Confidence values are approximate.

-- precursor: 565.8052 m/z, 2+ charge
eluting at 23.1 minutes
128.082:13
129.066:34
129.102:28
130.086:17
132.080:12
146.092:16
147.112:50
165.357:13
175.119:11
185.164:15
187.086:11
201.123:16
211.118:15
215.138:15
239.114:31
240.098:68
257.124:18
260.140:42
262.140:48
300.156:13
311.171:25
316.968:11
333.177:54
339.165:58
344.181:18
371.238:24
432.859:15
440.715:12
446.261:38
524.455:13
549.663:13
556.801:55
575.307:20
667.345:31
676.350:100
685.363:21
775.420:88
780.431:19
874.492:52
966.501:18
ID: QQVVTEIADK (prob. 99%)
Calculated mass: 1129.5979 Da | Precursor error: -1.8 ppm | Bond coverage: 8 of 9 | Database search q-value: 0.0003 | Observed mass: 1129.596 Da
Ions assigned:
m/z 676.350: y6
m/z 775.420: y7
m/z 240.098: b2-NH3
m/z 339.165: b3-NH3
m/z 556.801: p-H2O²⁺
m/z 333.177: y3
m/z 874.492: y8
m/z 147.112: y1
m/z 262.140: y2
m/z 446.261: y4
m/z 239.114: b2-H2O
m/z 667.345: b6-H2O
m/z 129.102: y1-H2O
m/z 575.307: y5
m/z 780.431: b7-H2O
m/z 257.124: b2
m/z 344.181: int TEI
m/z 130.086: y1-NH3
m/z 201.123: int VT
m/z 300.156: int IAD

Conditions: Proteolysis was carried out with trypsin. Instrument: Q Exactive HF, HCD.